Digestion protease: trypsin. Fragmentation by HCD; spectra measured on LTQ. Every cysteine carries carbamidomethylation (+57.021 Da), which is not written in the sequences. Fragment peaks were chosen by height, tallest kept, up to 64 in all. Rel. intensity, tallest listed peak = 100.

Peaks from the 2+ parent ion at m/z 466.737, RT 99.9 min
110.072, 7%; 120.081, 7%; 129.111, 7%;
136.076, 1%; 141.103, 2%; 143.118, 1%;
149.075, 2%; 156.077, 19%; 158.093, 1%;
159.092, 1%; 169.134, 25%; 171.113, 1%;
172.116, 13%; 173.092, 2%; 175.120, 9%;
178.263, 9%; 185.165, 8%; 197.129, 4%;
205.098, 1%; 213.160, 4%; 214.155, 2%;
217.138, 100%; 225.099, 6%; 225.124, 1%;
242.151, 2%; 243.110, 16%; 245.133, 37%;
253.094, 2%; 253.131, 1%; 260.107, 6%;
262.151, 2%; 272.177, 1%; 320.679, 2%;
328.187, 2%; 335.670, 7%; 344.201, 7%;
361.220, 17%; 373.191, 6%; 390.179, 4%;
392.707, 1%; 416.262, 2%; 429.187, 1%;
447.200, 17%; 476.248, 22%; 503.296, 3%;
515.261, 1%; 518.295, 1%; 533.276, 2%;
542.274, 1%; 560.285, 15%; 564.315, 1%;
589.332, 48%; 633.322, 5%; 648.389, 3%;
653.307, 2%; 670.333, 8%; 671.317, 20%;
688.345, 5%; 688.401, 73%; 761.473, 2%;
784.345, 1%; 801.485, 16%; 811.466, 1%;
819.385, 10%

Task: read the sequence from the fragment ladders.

The uncharged mass of the precursor at m/z 466.737 (2+) is 931.459 Da.

y series, C-terminal residue first, counted from water plus a proton (19.018):
y1 156.077: +137.059 = H
y2 243.110: +87.033 = S
y3 390.179: +147.069 = F
y4 447.200: +57.021 = G
y5 560.285: +113.085 = L/I
y6 688.345: +128.060 = Q
y7 819.385: +131.040 = M
Delta (MH+ - last y): 113.08 = L/I

Beginning at a proton (1.007), read the b ions from the N-terminus:
b2 245.133: +244.126 = a gap that may be F + P, or L/I + M (this step gives no order)
b3 373.191: +128.058 = Q

The peptide matched here is IMQLGFSH; its mass is calculated as 931.459 Da. The masses do not tell L from I, so that choice is not read from the ladders.

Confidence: 99%
Interpreted peaks: a2 217.138, b2 245.133, y6-17 671.317, y1 156.077, y4 447.200, y2 243.110, y5 560.285, y7 819.385, y6-18 670.333, y6-18^2 335.670, imm(F) 120.081, imm(H) 110.072, internal-MQ 260.107, y2-18 225.099, b3 373.191, y6 688.345, y3 390.179, internal-QL 242.151, internal-QL-28 214.155, y4-18 429.187, internal-LG-28 143.118, internal-GF 205.098, y5-18 542.274, internal-LG 171.113